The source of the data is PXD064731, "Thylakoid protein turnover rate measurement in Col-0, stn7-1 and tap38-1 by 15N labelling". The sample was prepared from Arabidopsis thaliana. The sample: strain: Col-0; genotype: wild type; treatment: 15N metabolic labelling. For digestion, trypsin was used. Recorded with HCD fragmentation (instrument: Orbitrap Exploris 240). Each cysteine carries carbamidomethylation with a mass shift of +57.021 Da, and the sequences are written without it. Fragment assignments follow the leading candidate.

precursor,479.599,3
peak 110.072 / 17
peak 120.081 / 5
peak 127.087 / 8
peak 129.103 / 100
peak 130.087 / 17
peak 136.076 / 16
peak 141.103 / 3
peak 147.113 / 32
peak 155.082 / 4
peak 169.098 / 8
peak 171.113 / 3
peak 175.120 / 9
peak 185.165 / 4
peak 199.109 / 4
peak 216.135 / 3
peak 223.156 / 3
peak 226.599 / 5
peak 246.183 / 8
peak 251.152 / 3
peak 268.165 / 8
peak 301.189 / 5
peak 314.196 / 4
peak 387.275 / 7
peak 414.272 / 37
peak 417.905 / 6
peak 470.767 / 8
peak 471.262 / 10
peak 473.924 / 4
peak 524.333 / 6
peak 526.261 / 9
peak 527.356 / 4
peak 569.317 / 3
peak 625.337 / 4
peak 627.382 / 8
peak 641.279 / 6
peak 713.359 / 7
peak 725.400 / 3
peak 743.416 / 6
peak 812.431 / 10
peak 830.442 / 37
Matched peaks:
m/z 110.072: imm(H)
m/z 136.076: imm(Y)
m/z 175.120: y1
m/z 387.275: y3
m/z 417.905: y10+++
m/z 473.924: precursor-NH3+++
m/z 524.333: y4
Proposed sequence: QGHIVTNYHVIR
Conf.: 60%
Observed mass: 1435.775 Da